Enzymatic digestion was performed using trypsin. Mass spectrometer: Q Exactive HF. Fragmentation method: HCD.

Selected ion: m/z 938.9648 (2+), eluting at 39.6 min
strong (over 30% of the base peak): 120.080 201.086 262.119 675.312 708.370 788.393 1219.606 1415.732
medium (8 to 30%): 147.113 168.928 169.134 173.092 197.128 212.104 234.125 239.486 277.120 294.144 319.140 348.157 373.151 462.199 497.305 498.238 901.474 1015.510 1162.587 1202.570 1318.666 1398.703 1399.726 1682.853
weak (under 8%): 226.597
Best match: AEFNPVGFNLLNNNGEK
P(correct): 99%
Other possibilities: nothing close
Molecular formula: C83H125N23O27
Monoisotopic mass: 1875.9115 Da
Error: +1.9 ppm
Intensity explained: 88%
Backbone bonds with an ion: 11 of 16
Measured neutral mass: 1875.915 Da
Residues whose order the peaks leave open: A1-E2, N12-E16
What each peak is: 147.113 = y1, 675.312 = y6, 788.393 = y7, 901.474 = y8, 1015.510 = y9, 1162.587 = y10, 1219.606 = y11, 1318.666 = y12, 1415.732 = y13, 708.370 = y13++, 201.086 = b2, 348.157 = b3, 462.199 = b4, 1202.570 = y11-NH3, 1398.703 = y13-NH3, 173.092 = a2, 169.134 = int(PV-CO), 197.128 = int(PV), 212.104 = int(NP), 234.125 = int(FN-CO), 262.119 = int(FN), 277.120 = int(EF), 319.140 = int(GFN), 120.080 = Imm-F